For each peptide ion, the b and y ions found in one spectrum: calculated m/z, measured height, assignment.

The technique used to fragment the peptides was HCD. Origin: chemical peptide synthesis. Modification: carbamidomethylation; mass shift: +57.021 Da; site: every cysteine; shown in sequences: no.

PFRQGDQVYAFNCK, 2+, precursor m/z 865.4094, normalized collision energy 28
BEGIN PEAKS
Peak: 147.113 / 98 [y1];
Peak: 307.143 / 850 [y2];
Peak: 401.230 / 190 [b3];
Peak: 415.201 / 51 [b7²⁺];
Peak: 421.186 / 703 [y3];
Peak: 464.735 / 97 [b8²⁺];
Peak: 546.267 / 120 [b9²⁺];
Peak: 568.255 / 625 [y4];
Peak: 581.786 / 178 [b10²⁺];
Peak: 639.292 / 610 [y5];
Peak: 655.320 / 99 [b11²⁺];
Peak: 701.337 / 999 [b6];
Peak: 712.341 / 174 [b12²⁺];
Peak: 743.349 / 103 [y12²⁺];
Peak: 792.357 / 198 [b13²⁺];
Peak: 802.355 / 590 [y6];
Peak: 816.883 / 106 [y13²⁺];
Peak: 829.395 / 218 [b7];
Peak: 928.464 / 707 [b8];
Peak: 1029.482 / 404 [y8];
Peak: 1091.527 / 644 [b9];
Peak: 1162.564 / 696 [b10];
Peak: 1309.632 / 635 [b11];
Peak: 1423.675 / 411 [b12]
END PEAKS

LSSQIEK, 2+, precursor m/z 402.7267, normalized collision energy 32
BEGIN PEAKS
Peak: 147.113 / 179 [y1];
Peak: 201.123 / 180 [b2];
Peak: 259.153 / 20 [y4²⁺];
Peak: 276.155 / 299 [y2];
Peak: 389.239 / 303 [y3];
Peak: 416.214 / 140 [b4];
Peak: 517.298 / 48 [y4];
Peak: 604.330 / 496 [y5];
Peak: 691.362 / 999 [y6]
END PEAKS

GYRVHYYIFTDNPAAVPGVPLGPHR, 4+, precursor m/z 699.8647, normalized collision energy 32
BEGIN PEAKS
Peak: 175.119 / 68 [y1];
Peak: 338.698 / 157 [y6²⁺];
Peak: 377.193 / 23 [b3];
Peak: 388.696 / 37 [b6²⁺];
Peak: 409.231 / 30 [y3];
Peak: 465.269 / 217 [y9²⁺];
Peak: 466.252 / 105 [y4];
Peak: 470.227 / 95 [b7²⁺];
Peak: 510.577 / 19 [b12³⁺];
Peak: 514.804 / 19 [y10²⁺];
Peak: 526.769 / 106 [b8²⁺];
Peak: 579.336 / 54 [y5];
Peak: 600.303 / 88 [b9²⁺];
Peak: 613.320 / 54 [b5];
Peak: 650.827 / 62 [b10²⁺];
Peak: 676.389 / 577 [y6];
Peak: 708.341 / 286 [b11²⁺];
Peak: 765.362 / 952 [b12²⁺];
Peak: 775.457 / 18 [y7];
Peak: 776.384 / 69 [b6];
Peak: 813.889 / 68 [b13²⁺];
Peak: 832.479 / 74 [y8];
Peak: 849.407 / 140 [b14²⁺];
Peak: 884.926 / 121 [b15²⁺];
Peak: 929.532 / 999 [y9];
Peak: 934.460 / 32 [b16²⁺];
Peak: 939.447 / 46 [b7];
Peak: 1028.600 / 39 [y10];
Peak: 1052.531 / 85 [b8];
Peak: 1099.637 / 57 [y11];
Peak: 1199.600 / 32 [b9];
Peak: 1415.674 / 18 [b11];
Peak: 1529.717 / 27 [b12]
END PEAKS

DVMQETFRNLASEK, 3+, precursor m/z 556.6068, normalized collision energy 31
BEGIN PEAKS
Peak: 147.113 / 69 [y1];
Peak: 215.103 / 192 [b2];
Peak: 276.155 / 26 [y2];
Peak: 346.143 / 11 [b3];
Peak: 363.187 / 61 [y3];
Peak: 409.230 / 4 [y7²⁺];
Peak: 434.225 / 34 [y4];
Peak: 482.764 / 19 [y8²⁺];
Peak: 533.288 / 61 [y9²⁺];
Peak: 547.309 / 11 [y5];
Peak: 597.809 / 204 [y10²⁺];
Peak: 653.316 / 135 [b11²⁺];
Peak: 661.352 / 13 [y6];
Peak: 661.839 / 368 [y11²⁺];
Peak: 727.359 / 999 [y12²⁺];
Peak: 776.893 / 11 [y13²⁺];
Peak: 817.453 / 6 [y7];
Peak: 964.521 / 8 [y8];
Peak: 1065.569 / 17 [y9];
Peak: 1194.611 / 22 [y10]
END PEAKS

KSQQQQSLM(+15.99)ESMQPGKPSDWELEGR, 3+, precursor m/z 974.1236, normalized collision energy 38
BEGIN PEAKS
Peak: 175.119 / 159 [y1];
Peak: 181.095 / 54 [y3²⁺];
Peak: 232.140 / 300 [y2];
Peak: 344.193 / 45 [b3];
Peak: 361.183 / 59 [y3];
Peak: 408.204 / 46 [b7²⁺];
Peak: 474.267 / 204 [y4];
Peak: 603.310 / 74 [y5];
Peak: 685.839 / 48 [y12²⁺];
Peak: 789.389 / 620 [y6];
Peak: 904.416 / 80 [y7];
Peak: 928.485 / 150 [b8];
Peak: 991.448 / 129 [y8];
Peak: 1088.501 / 999 [y9];
Peak: 1216.596 / 83 [y10];
Peak: 1273.617 / 103 [y11];
Peak: 1370.670 / 376 [y12]
END PEAKS

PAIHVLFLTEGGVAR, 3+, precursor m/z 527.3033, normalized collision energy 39
BEGIN PEAKS
Peak: 169.097 / 154 [b2];
Peak: 175.119 / 282 [y1];
Peak: 210.124 / 32 [b4²⁺];
Peak: 230.137 / 11 [y5²⁺];
Peak: 246.156 / 159 [y2];
Peak: 259.658 / 172 [b5²⁺];
Peak: 282.181 / 56 [b3];
Peak: 316.200 / 211 [b6²⁺];
Peak: 345.224 / 44 [y3];
Peak: 389.734 / 58 [b7²⁺];
Peak: 402.246 / 145 [y4];
Peak: 419.240 / 566 [b4];
Peak: 459.267 / 999 [y5];
Peak: 518.309 / 597 [b5];
Peak: 588.310 / 513 [y6];
Peak: 631.393 / 401 [b6];
Peak: 689.358 / 664 [y7];
Peak: 778.461 / 234 [b7];
Peak: 802.442 / 145 [y8];
Peak: 891.545 / 11 [b8];
Peak: 949.510 / 98 [y9];
Peak: 1062.594 / 30 [y10];
Peak: 1161.663 / 9 [y11]
END PEAKS

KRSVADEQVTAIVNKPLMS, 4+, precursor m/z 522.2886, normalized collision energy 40
BEGIN PEAKS
Peak: 106.050 / 999 [y1];
Peak: 143.105 / 18 [b2²⁺];
Peak: 237.090 / 188 [y2];
Peak: 329.188 / 223 [b6²⁺];
Peak: 372.200 / 39 [b10³⁺];
Peak: 393.709 / 126 [b7²⁺];
Peak: 394.720 / 32 [y7²⁺];
Peak: 447.227 / 526 [y4];
Peak: 457.738 / 643 [b8²⁺];
Peak: 471.304 / 55 [b4];
Peak: 507.272 / 222 [b9²⁺];
Peak: 542.341 / 111 [b5];
Peak: 557.796 / 181 [b10²⁺];
Peak: 575.322 / 178 [y5];
Peak: 593.315 / 295 [b11²⁺];
Peak: 649.857 / 64 [b12²⁺];
Peak: 653.351 / 37 [y18³⁺];
Peak: 657.368 / 289 [b6];
Peak: 689.365 / 240 [y6];
Peak: 756.412 / 38 [b14²⁺];
Peak: 786.410 / 225 [b7];
Peak: 788.433 / 164 [y7];
Peak: 914.469 / 169 [b8];
Peak: 1013.537 / 48 [b9];
Peak: 1185.622 / 55 [b11]
END PEAKS

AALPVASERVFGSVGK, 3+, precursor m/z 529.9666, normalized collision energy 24
BEGIN PEAKS
Peak: 143.081 / 36 [b2];
Peak: 147.113 / 3 [y1];
Peak: 204.134 / 7 [y2];
Peak: 256.166 / 70 [b3];
Peak: 303.203 / 2 [y3];
Peak: 353.218 / 3 [b4];
Peak: 390.235 / 1 [y4];
Peak: 425.251 / 1 [y8²⁺];
Peak: 447.256 / 3 [y5];
Peak: 448.253 / 1 [b9²⁺];
Peak: 452.287 / 1 [b5];
Peak: 489.772 / 1 [y9²⁺];
Peak: 497.788 / 1 [b10²⁺];
Peak: 533.288 / 11 [y10²⁺];
Peak: 568.807 / 47 [y11²⁺];
Peak: 594.325 / 3 [y6];
Peak: 618.341 / 41 [y12²⁺];
Peak: 666.867 / 999 [y13²⁺];
Peak: 693.393 / 2 [y7];
Peak: 723.409 / 92 [y14²⁺];
Peak: 739.398 / 1 [b8];
Peak: 758.928 / 17 [y15²⁺];
Peak: 849.494 / 1 [y8];
Peak: 1065.569 / 1 [y10];
Peak: 1136.606 / 2 [y11]
END PEAKS